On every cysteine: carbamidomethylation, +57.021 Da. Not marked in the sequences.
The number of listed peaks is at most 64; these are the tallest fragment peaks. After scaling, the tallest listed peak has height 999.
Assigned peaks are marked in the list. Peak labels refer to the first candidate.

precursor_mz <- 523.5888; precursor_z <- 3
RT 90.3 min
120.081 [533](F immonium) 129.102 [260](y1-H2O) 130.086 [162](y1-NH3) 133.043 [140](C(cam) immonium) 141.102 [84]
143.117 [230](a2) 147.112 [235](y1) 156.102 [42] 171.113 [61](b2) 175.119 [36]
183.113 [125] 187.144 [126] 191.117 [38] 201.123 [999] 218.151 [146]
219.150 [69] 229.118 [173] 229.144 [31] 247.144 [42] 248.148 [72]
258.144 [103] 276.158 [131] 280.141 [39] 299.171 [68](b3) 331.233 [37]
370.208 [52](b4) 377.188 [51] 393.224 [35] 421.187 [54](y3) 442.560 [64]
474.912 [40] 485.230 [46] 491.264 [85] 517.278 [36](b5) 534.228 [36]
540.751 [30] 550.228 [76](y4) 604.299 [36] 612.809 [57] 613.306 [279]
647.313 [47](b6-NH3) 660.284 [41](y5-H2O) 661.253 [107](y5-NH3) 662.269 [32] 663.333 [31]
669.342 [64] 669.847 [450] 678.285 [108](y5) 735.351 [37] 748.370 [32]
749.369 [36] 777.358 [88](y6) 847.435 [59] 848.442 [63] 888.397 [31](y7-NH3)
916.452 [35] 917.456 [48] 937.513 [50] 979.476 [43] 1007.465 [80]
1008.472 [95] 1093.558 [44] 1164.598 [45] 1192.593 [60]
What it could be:
#1 GLQAFFQVQECNK, probability 0.99
Formula: C69H105N19O21S; Mass error: -0.5 ppm; Matched intensity: 35%; Backbone bonds with an ion: 9 of 12; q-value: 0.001; Source protein: Ceruloplasmin (CP, P00450); Residues: 347-359; Species: Homo sapiens; Measured neutral mass: 1567.745 Da; Order not fixed by the main ion series: G1-L2, F6-Q7, C11-N12

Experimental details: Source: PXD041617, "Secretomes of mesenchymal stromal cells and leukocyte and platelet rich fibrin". The sample analysed here came from Homo sapiens. Sample details: material: L-PRF conditioned medium; extract: conditioned medium, 3 kDa ultrafiltration. Cleavage enzyme: trypsin. How were the spectra acquired? On LTQ Orbitrap Elite, using HCD.